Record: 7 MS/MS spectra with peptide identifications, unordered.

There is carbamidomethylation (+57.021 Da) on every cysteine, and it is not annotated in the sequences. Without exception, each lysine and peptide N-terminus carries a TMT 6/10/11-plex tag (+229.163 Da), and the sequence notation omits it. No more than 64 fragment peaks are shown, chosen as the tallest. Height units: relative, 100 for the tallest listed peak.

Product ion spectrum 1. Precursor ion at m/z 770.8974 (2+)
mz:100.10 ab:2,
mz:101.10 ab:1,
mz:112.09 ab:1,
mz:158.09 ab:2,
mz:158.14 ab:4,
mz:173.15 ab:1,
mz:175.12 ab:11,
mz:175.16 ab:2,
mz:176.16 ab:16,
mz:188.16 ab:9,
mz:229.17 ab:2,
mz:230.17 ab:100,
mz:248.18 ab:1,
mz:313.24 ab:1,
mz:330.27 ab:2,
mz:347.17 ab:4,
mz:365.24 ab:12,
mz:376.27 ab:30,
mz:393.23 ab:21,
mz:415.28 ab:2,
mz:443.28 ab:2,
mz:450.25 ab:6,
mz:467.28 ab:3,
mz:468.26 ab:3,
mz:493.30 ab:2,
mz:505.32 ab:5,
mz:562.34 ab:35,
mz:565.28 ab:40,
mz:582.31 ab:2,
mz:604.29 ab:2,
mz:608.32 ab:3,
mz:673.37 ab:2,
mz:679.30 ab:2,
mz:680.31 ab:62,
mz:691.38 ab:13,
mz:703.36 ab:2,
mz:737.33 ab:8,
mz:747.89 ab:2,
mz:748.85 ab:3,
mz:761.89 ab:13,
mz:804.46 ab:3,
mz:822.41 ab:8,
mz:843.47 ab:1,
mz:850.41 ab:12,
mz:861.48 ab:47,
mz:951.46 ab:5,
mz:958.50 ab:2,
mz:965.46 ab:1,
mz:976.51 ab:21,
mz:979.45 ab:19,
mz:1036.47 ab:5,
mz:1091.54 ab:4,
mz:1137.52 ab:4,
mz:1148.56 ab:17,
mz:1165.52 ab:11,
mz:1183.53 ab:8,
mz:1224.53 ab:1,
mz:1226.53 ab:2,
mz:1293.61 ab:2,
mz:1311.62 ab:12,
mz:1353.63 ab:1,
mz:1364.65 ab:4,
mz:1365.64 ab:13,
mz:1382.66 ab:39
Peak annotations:
y1+ 376.27
y2+ 505.32
y3+ 562.34
y4+ 691.38
y5+ 804.46
y6+ 861.48
y7+ 976.51
y8+ 1091.54
y9+ 1148.56
b1+ 393.23
b2+ 450.25
b3+ 565.28
b4+ 680.31
b5+ 737.33
b6+ 850.41
b7+ 979.45
b8+ 1036.47
b9+ 1165.52
y4-H2O+ 673.37
y6-H2O+ 843.47
y7-H2O+ 958.50
a1+ 365.24
a6+ 822.41
a7+ 951.46
a9+ 1137.52
parent-H2O++ 761.89
cleaved tag 230.17
Top candidate: YGDDGLEGEK
Reliability: firm, 99%
Close rivals: none
Calculated monoisotopic mass: 1539.7822 Da; Protein match: Uncharacterized protein (NEMVEDRAFT_v1g222512, A7T5A0); Neutral mass: 1539.780 Da; Stretches of unproven order: none

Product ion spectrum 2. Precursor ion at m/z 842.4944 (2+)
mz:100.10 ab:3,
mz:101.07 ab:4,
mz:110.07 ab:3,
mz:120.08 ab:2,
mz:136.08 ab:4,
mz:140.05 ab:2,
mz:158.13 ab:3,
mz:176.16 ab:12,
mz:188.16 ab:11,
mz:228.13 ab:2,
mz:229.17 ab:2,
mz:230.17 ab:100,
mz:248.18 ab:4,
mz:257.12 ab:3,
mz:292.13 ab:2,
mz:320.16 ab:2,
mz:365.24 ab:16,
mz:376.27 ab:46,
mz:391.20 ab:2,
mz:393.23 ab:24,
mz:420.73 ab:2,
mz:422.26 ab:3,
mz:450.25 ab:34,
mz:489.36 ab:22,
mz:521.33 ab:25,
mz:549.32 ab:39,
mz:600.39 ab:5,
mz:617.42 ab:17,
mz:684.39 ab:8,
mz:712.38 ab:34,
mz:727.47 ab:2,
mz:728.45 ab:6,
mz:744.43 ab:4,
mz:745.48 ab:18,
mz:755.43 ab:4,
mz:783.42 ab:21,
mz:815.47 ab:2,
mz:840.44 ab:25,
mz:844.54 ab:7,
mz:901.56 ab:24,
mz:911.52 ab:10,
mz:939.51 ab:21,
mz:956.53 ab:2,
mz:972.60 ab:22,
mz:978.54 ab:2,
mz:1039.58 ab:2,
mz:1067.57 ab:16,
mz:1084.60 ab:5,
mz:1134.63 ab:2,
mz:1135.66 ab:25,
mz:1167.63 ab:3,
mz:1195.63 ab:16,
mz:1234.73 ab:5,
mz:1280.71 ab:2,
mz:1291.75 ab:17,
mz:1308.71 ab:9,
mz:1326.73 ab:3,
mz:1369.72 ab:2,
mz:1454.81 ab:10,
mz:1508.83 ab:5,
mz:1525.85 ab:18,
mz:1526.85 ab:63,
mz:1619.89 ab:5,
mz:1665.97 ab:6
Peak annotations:
y1+ 376.27
y2+ 489.36
y3+ 617.42
y4+ 745.48
y5+ 844.54
y6+ 901.56
y7+ 972.60
y8+ 1135.66
y9+ 1234.73
y10+ 1291.75
b1+ 393.23
b2+ 450.25
b3+ 549.32
b4+ 712.38
b5+ 783.42
b6+ 840.44
b7+ 939.51
b8+ 1067.57
b9+ 1195.63
b10+ 1308.71
y3-NH3+ 600.39
y4-H2O+ 727.47
y4-NH3+ 728.45
a1+ 365.24
a2+ 422.26
a3+ 521.33
a4+ 684.39
a5+ 755.43
a7+ 911.52
a8+ 1039.58
a9+ 1167.63
a10+ 1280.71
internal VQ 228.13
internal QQ 257.12
internal YAG 292.13
internal GVY 320.16
internal GVYA 391.20
imm(Q) 101.07
imm(Y) 136.08
cleaved tag 230.17
Top candidate: YGVYAGVQQLK
Reliability: firm, 99%
Close rivals: none
Calculated monoisotopic mass: 1682.9761 Da; Protein match: Peptidase S1 domain-containing protein (NEMVEDRAFT_v1g109239, A7S8Y5); Neutral mass: 1682.974 Da; Stretches of unproven order: none

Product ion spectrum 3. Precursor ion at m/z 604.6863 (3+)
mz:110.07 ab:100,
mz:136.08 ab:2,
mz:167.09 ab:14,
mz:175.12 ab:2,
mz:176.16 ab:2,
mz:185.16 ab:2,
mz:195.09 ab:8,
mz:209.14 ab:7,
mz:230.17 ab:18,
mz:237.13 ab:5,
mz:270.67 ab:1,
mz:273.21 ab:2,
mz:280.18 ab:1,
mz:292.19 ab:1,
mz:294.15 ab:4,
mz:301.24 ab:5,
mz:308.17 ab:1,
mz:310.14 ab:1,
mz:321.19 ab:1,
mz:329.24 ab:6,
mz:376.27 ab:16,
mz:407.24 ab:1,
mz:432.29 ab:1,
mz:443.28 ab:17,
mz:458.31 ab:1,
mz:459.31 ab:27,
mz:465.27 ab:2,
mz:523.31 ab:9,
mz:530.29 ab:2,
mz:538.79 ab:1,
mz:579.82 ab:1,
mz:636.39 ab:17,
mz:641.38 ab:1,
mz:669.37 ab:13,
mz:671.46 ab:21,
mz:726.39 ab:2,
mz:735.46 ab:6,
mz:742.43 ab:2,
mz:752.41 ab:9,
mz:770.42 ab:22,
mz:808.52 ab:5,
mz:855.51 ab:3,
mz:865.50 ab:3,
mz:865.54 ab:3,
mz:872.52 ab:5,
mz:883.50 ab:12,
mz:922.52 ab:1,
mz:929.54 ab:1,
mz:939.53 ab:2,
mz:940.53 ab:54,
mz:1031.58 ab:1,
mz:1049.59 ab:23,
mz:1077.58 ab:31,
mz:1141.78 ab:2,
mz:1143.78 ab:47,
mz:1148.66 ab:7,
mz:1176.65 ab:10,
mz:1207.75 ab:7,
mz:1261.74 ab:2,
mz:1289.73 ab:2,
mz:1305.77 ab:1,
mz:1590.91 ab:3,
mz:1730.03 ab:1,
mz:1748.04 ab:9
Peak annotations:
y1+ 376.27
y2+ 523.31
y3+ 636.39
y4+ 735.46
y5+ 872.52
y6+ 929.54
y6++ 465.27
b1+ 329.24
b2+ 443.28
b4+ 669.37
b5+ 770.42
b6+ 883.50
b7+ 940.53
b8+ 1077.58
b9+ 1176.65
b10+ 1289.73
y2-CH4SO+ 459.31
y4-CH4SO+ 671.46
y5-CH4SO+ 808.52
y6-CH4SO+ 865.54
y10-CH4SO+ 1305.77
b5-H2O+ 752.41
b6-H2O+ 865.50
b7-H2O+ 922.52
b8-H2O++ 530.29
b9-H2O++ 579.82
a1+ 301.24
a4+ 641.38
a5+ 742.43
a6+ 855.51
a8+ 1049.59
a9+ 1148.66
a10+ 1261.74
internal GH-CO 167.09
internal GH 195.09
internal HV-CO 209.14
internal HV 237.13
internal GHV 294.15
internal LGH 308.17
internal LGHV 407.24
imm(H) 110.07
cleaved tag 230.17
Top candidate: VNPETLGHVIM(+15.99)K
Reliability: firm, 99%
Close rivals: none
Calculated monoisotopic mass: 1811.0381 Da; Protein match: VWFA domain-containing protein (NEMVEDRAFT_v1g207953, A7S7E3); Neutral mass: 1811.037 Da; Stretches of unproven order: P3-E4

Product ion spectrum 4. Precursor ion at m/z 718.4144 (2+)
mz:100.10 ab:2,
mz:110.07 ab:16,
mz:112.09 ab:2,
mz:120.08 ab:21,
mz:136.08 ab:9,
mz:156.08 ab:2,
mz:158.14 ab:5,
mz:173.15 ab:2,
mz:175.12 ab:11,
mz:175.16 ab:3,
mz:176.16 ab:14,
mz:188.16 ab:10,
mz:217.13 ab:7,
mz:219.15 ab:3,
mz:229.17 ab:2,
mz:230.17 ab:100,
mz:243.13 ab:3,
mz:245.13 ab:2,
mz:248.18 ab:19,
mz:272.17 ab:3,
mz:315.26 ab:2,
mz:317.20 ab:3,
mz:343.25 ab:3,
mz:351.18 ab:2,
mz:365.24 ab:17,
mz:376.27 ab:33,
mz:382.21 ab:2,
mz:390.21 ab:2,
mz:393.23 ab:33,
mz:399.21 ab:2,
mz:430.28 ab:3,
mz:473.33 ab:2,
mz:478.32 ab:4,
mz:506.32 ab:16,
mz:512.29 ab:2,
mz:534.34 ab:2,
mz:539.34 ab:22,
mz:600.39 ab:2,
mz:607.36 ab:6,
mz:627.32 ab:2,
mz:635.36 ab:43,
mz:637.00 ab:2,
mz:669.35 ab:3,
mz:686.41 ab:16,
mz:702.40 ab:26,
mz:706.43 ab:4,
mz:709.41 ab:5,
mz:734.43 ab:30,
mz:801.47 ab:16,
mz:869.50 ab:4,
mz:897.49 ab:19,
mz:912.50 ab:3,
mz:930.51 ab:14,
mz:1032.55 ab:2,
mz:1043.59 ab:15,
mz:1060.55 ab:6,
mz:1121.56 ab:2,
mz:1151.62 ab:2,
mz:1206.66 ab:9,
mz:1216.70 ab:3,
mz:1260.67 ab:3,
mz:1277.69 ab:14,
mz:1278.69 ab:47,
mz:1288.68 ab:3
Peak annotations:
y1+ 376.27
y2+ 539.34
y3+ 702.40
y4+ 801.47
y5+ 930.51
y6+ 1043.59
b1+ 393.23
b2+ 506.32
b3+ 635.36
b4+ 734.43
b5+ 897.49
b6+ 1060.55
y5-H2O+ 912.50
a1+ 365.24
a2+ 478.32
a3+ 607.36
a4+ 706.43
a5+ 869.50
a6+ 1032.55
parent-H2O++ 709.41
internal LE 243.13
imm(Y) 136.08
cleaved tag 230.17
Top candidate: YLEVYYK
Reliability: firm, 99%
Close rivals: none
Calculated monoisotopic mass: 1434.8164 Da; Protein match: SUEL-type lectin domain-containing protein (NEMVEDRAFT_v1g232014, A7RMJ6); Neutral mass: 1434.814 Da; Stretches of unproven order: none

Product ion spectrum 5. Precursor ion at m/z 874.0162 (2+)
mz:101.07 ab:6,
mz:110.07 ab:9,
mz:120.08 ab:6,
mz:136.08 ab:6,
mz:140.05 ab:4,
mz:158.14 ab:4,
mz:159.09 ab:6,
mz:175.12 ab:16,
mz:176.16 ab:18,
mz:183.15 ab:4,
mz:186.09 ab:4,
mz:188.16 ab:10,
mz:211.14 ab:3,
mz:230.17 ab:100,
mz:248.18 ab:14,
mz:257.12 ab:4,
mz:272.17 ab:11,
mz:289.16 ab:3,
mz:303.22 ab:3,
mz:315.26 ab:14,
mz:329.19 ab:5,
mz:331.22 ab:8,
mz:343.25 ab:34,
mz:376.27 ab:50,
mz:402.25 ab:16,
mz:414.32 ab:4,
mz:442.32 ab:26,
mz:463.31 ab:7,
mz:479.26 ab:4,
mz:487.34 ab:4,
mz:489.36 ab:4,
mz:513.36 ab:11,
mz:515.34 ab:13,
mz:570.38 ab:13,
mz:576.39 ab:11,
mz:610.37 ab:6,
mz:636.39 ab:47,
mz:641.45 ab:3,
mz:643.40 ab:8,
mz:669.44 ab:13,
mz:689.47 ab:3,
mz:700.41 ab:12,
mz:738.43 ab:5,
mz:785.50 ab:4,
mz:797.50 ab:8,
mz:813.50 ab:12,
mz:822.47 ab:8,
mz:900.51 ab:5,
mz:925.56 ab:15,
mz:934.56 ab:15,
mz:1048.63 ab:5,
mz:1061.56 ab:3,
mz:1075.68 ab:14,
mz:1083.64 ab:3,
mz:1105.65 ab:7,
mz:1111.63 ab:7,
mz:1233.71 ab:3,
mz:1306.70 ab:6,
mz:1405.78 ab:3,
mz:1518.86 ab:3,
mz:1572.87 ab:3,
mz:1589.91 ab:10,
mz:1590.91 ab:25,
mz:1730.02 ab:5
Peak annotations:
y1+ 376.27
y3+ 636.39
y4+ 822.47
b1+ 343.25
b2+ 442.32
b3+ 513.36
b4+ 570.38
b5+ 669.44
b6+ 797.50
b7+ 925.56
y6-NH3+ 1061.56
a1+ 315.26
a2+ 414.32
a5+ 641.45
imm(Q) 101.07
imm(Y) 136.08
imm(W) 159.09
cleaved tag 230.17
Top candidate: LVAGVQQWPYK
Reliability: firm, 99%
Close rivals: none
Calculated monoisotopic mass: 1746.0234 Da; Neutral mass: 1746.018 Da; Stretches of unproven order: P9-Y10

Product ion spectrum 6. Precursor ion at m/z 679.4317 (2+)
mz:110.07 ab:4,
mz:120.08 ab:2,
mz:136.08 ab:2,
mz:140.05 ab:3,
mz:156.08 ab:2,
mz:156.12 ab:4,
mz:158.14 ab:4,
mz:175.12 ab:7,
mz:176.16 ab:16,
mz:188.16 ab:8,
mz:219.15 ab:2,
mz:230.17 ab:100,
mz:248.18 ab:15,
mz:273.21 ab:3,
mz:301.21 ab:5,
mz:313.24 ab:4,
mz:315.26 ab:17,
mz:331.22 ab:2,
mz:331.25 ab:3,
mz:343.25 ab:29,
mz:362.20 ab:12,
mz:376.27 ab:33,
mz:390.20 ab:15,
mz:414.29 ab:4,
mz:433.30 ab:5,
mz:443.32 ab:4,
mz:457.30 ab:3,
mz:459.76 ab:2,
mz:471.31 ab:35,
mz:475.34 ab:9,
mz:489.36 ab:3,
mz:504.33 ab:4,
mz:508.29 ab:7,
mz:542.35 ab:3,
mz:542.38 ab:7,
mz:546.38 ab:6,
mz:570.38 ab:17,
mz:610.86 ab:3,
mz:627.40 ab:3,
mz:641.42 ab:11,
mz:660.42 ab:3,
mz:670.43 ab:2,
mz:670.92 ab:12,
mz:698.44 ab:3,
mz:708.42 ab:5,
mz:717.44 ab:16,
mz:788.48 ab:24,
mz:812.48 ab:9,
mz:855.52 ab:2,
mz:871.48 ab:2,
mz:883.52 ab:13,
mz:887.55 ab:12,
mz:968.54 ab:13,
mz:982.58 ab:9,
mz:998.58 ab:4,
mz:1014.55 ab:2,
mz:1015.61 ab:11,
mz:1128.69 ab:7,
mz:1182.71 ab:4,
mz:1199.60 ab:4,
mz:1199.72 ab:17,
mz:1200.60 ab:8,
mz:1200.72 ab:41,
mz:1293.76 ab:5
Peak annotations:
y1+ 376.27
y2+ 475.34
y3+ 546.38
y4+ 660.42
y5+ 717.44
y6+ 788.48
y7+ 887.55
y8+ 1015.61
b1+ 343.25
b2+ 471.31
b3+ 570.38
b4+ 641.42
b5+ 698.44
b6+ 812.48
b7+ 883.52
b8+ 982.58
y8-NH3+ 998.58
a1+ 315.26
a2+ 443.32
a3+ 542.38
a7+ 855.52
parent-H2O++ 670.43
parent-NH3++ 670.92
cleaved tag 230.17
Top candidate: LQVAGNAVK
Reliability: firm, 99%
Close rivals: none
Calculated monoisotopic mass: 1356.8495 Da; Protein match: Talin (NEMVEDRAFT_v1g159935, A7RL15); Neutral mass: 1356.849 Da; Stretches of unproven order: none

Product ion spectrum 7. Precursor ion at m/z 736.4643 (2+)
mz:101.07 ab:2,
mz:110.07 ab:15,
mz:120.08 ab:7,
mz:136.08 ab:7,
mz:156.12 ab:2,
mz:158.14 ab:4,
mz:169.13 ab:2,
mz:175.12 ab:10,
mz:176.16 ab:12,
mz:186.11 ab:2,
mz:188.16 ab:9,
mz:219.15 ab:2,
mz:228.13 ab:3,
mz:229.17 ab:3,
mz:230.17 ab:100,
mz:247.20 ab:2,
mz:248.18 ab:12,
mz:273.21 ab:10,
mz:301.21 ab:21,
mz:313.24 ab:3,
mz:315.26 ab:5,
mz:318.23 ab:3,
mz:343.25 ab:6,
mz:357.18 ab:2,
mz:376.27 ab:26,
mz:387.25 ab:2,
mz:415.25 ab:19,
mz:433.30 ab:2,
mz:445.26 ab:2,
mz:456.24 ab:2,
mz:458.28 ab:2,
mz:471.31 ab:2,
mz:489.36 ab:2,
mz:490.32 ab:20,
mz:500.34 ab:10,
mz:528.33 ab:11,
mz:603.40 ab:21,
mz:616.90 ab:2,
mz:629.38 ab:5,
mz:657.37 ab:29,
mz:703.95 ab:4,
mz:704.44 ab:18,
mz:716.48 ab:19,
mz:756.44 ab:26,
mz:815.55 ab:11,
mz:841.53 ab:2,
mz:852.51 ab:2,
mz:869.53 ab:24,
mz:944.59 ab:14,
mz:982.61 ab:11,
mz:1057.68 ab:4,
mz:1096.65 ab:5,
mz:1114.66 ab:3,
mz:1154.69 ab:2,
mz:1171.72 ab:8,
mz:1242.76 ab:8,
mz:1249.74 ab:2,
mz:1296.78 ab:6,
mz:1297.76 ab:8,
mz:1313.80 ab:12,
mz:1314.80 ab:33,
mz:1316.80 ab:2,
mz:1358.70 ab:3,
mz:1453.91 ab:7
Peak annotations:
y1+ 376.27
y2+ 490.32
y3+ 603.40
y4+ 716.48
y5+ 815.55
y6+ 944.59
y7+ 1057.68
y8+ 1171.72
b1+ 301.21
b2+ 415.25
b3+ 528.33
b4+ 657.37
b5+ 756.44
b6+ 869.53
b7+ 982.61
b8+ 1096.65
y8-NH3+ 1154.69
a1+ 273.21
a2+ 387.25
a3+ 500.34
a4+ 629.38
a6+ 841.53
internal NI 228.13
internal NIE 357.18
internal NIEV 456.24
cleaved tag 230.17
Top candidate: ANIEVLLNK
Reliability: firm, 99%
Close rivals: none
Calculated monoisotopic mass: 1470.9176 Da; Protein match: phosphoenolpyruvate carboxykinase (GTP) (NEMVEDRAFT_v1g166166, A7S416); Neutral mass: 1470.914 Da; Stretches of unproven order: none

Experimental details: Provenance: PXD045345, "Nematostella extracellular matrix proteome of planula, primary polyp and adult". The sample was sourced from Nematostella vectensis. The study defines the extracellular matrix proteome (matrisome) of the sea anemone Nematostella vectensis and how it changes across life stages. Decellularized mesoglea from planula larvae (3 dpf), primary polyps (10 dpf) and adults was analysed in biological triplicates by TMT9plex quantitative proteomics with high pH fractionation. Cleaved with trypsin. Note that the instrument was Q Exactive.